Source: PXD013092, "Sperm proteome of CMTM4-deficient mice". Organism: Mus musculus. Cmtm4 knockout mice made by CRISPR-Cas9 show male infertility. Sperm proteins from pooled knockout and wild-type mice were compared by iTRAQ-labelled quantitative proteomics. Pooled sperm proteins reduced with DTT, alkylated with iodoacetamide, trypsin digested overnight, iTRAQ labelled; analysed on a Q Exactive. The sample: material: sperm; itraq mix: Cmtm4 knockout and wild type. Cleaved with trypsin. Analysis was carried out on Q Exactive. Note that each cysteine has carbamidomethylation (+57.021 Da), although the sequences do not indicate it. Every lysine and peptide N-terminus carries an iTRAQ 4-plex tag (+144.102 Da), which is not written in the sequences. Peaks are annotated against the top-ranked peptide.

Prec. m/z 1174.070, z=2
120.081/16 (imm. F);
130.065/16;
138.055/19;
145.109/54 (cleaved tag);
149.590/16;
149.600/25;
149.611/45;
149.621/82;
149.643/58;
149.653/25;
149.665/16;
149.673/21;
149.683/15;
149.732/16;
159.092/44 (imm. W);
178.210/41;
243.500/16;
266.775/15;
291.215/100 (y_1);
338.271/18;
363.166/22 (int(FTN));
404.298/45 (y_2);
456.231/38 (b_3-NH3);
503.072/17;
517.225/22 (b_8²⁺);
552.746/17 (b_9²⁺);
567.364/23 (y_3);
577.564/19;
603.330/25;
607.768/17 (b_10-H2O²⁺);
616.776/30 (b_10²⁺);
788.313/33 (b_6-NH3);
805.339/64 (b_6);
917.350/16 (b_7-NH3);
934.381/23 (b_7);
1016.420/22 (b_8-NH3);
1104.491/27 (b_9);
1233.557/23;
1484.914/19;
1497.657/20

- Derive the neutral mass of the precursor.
  It is 2346.125 Da, since (m/z − 1.00728) × 2 gives that value.

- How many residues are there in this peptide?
  A total of 17 residues.

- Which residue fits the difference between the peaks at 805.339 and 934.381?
  Measured gap 129.042 versus residue mass 129.043: a match to glutamate (E).

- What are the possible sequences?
  - GRDCGDEVAQWFTNYLK (confidence 0.99)

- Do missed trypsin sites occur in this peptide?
  Yes, 1; the enzyme did not cut after R2.

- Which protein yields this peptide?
  Mitochondrial amidoxime reducing component 2 (Mtarc2, Q922Q1), residues 157 to 173.